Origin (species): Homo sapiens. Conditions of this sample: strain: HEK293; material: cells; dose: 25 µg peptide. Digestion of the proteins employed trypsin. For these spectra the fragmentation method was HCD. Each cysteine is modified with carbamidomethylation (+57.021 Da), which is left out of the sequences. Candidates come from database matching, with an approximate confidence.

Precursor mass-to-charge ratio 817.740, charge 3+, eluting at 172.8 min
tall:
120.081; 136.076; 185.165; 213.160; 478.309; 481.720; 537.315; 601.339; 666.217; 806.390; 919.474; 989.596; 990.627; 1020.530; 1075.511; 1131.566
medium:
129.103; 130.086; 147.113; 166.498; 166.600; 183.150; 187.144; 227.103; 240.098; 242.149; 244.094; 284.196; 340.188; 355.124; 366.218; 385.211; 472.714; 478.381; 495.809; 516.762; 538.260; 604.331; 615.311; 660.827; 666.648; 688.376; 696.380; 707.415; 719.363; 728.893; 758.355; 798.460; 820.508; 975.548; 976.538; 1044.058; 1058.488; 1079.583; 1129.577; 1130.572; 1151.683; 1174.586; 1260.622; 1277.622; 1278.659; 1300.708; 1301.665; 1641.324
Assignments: y1 +K (147.113), y5 (604.331), y6 +D (719.363), y7 +S (806.390), y8 +L (919.474), y9 +T (1020.530), y11 +EQ (1277.622), b8²⁺ (481.720), b9 +L (1075.511), b9²⁺ (538.260), b10 +V (1174.586), y1-H2O (129.103), y1-NH3 (130.086), y10-H2O (1130.572), b8-H2O²⁺ (472.714), b13-NH3²⁺ (758.355)
Likeliest peptide: [+43.0058]-HLSDHLSELVEQTLSDLEQSK
Estimated confidence: high
Molecular formula: C103H167N29O40 | Backbone bonds with an ion: 9 of 20 | Protein match: U5 small nuclear ribonucleoprotein 200 kDa helicase (SNRNP200, O75643) | Residues the ladder does not order: H1-E8, E11-Q12, L17-S20